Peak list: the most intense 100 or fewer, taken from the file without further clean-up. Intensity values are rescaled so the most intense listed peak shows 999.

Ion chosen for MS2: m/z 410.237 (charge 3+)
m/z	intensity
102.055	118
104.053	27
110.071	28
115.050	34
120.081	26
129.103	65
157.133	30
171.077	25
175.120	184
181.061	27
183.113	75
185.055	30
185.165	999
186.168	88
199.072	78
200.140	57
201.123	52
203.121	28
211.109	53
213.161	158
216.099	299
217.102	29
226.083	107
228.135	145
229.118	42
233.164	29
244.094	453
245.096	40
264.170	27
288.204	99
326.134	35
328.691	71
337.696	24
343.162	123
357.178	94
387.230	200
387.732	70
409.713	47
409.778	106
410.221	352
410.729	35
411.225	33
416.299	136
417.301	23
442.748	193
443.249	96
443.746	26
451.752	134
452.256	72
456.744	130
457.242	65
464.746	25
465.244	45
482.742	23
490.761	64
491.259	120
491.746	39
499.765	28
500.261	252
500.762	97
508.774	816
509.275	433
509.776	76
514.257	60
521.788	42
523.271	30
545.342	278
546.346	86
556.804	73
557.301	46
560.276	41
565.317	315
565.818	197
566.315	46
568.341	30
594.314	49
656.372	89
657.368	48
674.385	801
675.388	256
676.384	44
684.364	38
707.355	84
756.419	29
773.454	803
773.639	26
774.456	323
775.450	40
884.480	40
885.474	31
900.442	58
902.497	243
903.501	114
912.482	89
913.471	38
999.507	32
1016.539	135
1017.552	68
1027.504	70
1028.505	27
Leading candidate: VINEVEEKLR
Reliability: confident
Not ruled out: nothing close
Calculated mass: 1227.6823 Da; From protein: Fur family transcriptional regulator, ferric uptake regulator (SAMN02745219_00622, A0A1M6CBN9); Location: 4-13; Residues the ladder does not order: none
Identified fragments: 175.12 y1+, 288.20 y2+, 416.30 y3+, 545.34 y4+, 674.39 y5+, 337.70 y5++, 773.45 y6+, 387.23 y6++, 902.50 y7+, 451.75 y7++, 1016.54 y8+, 508.77 y8++, 565.32 y9++, 213.16 b2+, 684.36 b6+, 200.14 y3-NH3++, 264.17 y4-H2O++, 656.37 y5-H2O+, 328.69 y5-H2O++, 884.48 y7-H2O+, 442.75 y7-H2O++, 999.51 y8-NH3+, 499.77 y8-H2O++, 500.26 y8-NH3++, 556.80 y9-NH3++, 185.17 a2+, 201.12 int. EV-CO, 211.11 int. EV-H2O, 216.10 int. NE-CO, 226.08 int. NE-H2O, 228.14 int. IN, 229.12 int. EV, 244.09 int. NE, 343.16 int. NEV, 357.18 int. INE, 102.06 immonium E, 186.17 a2+ isotope, 217.10 int. NE-CO isotope, 245.10 int. NE isotope, 387.73 y6++ isotope, 417.30 y3+ isotope, 443.25 y7-H2O++ isotope, 443.75 y7-H2O++ 2nd isotope, 452.26 y7++ isotope, 500.76 y8-NH3++ isotope, 509.28 y8++ isotope, 509.78 y8++ 2nd isotope, 546.35 y4+ isotope, 557.30 y9-NH3++ isotope, 565.82 y9++ isotope, 566.32 y9++ 2nd isotope, 675.39 y5+ isotope, 774.46 y6+ isotope, 903.50 y7+ isotope

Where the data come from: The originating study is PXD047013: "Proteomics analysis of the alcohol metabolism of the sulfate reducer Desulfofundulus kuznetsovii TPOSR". The specimen is from Desulfofundulus sp. TPOSR. Sample conditions: strain: TPOSR (DSM 110707); genome: GCF_011393055.1; material: cells; treatment: lactate (20 mM) as electron donor; time: mid-exponential phase. enzyme=trypsin. MS/MS on Orbitrap Exploris 480, fragmentation by HCD.